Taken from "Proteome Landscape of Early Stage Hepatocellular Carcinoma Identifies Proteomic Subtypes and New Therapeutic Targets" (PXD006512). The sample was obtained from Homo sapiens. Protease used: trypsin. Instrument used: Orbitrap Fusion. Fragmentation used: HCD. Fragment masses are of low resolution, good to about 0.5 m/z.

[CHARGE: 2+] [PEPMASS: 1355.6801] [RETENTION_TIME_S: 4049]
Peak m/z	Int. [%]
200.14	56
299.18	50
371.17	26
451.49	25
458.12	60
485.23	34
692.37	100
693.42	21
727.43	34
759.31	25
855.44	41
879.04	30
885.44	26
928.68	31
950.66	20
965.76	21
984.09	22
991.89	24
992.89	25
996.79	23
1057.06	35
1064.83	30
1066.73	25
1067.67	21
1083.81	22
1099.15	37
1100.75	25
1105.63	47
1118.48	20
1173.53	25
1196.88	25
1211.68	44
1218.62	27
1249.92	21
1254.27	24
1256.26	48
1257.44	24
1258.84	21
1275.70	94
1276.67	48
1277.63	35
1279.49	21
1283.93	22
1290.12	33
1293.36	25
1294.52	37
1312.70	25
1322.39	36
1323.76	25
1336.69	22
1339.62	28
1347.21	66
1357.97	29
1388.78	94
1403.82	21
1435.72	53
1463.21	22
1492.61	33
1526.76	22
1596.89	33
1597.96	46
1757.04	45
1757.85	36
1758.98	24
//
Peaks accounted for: 200.14 -> b2+ | 299.18 -> b3+ | 458.12 -> y4+ | 485.23 -> b4+ | 692.37 -> y6+ | 693.42 -> y6+ isotope | 727.43 -> b6+ | 855.44 -> b7+ | 879.04 -> y16++ | 928.68 -> y17++ | 1057.06 -> y19++ | 1105.63 -> y10+ | 1218.62 -> y11+ | 1256.26 -> y22++ | 1275.70 -> y12+ | 1276.67 -> y12+ isotope | 1388.78 -> y13+ | 1435.72 -> b12+ | 1596.89 -> y15+ | 1757.04 -> y16+ | 1757.85 -> y16+ isotope
Rank 1: AQVWLEQVC[Carbamidomethyl]AHLGLGVQEPHPGER
Assignment confidence: 99%
Competing matches: none close
Mods: carbamidomethylation on C9 | Monoisotopic mass: 2709.3446 Da | Explained intensity: 47% | Source protein: Nicotinate phosphoribosyltransferase (NAPRT, Q6XQN6) | Location: 246-269 | Neutral mass: 2709.346 Da | Order not fixed by the main ion series: A1-Q2, A10-H11, G15-E18, P19-H20, P21-R24